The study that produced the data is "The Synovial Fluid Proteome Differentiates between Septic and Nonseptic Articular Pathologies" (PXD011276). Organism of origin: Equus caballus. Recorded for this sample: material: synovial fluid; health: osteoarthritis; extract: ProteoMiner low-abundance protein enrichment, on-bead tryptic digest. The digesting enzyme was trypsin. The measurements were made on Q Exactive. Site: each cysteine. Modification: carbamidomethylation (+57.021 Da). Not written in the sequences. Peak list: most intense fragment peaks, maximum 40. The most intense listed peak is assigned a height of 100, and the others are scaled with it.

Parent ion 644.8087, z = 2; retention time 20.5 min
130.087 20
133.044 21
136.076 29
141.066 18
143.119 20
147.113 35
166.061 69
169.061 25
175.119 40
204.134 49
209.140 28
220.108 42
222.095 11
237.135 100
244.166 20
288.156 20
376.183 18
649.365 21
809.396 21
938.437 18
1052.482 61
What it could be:
* VHNECPYITR | high, 99%
Molecular formula: C55H85N17O17S; Calculated monoisotopic mass: 1287.6030 Da; Bond coverage: 5 of 9; Order not fixed by the main ion series: V1-H2, P6-T9
Assigned peaks: y1 175.119 | y5 649.365 | y6 809.396 | y7 938.437 | y8 1052.482 | b2 237.135 | a2 209.140 | imm. C(cam) 133.044 | imm. Y 136.076